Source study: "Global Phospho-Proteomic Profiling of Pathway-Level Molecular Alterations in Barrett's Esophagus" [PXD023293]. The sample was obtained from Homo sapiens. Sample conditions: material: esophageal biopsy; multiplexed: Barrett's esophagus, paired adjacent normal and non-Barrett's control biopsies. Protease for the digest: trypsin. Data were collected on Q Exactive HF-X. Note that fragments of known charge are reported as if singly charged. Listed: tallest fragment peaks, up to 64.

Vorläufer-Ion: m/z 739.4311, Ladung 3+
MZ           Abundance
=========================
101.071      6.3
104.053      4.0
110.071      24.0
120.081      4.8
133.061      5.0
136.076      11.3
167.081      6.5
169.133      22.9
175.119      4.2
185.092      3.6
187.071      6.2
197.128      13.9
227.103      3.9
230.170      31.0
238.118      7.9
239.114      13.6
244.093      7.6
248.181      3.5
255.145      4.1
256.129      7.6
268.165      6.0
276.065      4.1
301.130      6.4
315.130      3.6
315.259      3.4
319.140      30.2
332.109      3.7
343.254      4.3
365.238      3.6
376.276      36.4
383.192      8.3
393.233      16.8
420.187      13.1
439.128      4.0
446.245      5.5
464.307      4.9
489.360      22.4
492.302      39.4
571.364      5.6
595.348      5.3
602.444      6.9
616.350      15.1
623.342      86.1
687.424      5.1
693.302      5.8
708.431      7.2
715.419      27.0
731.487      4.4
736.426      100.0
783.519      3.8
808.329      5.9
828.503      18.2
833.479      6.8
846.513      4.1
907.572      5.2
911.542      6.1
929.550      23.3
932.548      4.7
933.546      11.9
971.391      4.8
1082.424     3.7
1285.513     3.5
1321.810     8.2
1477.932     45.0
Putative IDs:
- (+229.16)-TDLGVLTPSAVSDELIK(+229.16) (99%)
PTMs: a TMT 6/10/11-plex tag on the N-terminus and a TMT 6/10/11-plex tag on K17 | Calculated monoisotopic mass: 2215.2717 Da | Mass error: -0.1 ppm | Source protein: Translation initiation factor eIF2B subunit alpha (EIF2B1, Q14232) | Position in protein: 286-302 | Peptide ends: one end was not made by the enzyme | Stretches of unproven order: T1-D2, L3-G4, P8-V11
Labelled peaks:
230.170 intact tag
238.118 int. PSA-18
256.129 int. PSA
332.109 int. SDE
376.276 y1
446.245 b2
489.360 y2
602.444 y3
616.350 b4
687.424 a5
715.419 b5
731.487 y4
828.503 b6
846.513 y5
911.542 b7-18
929.550 b7
933.546 y6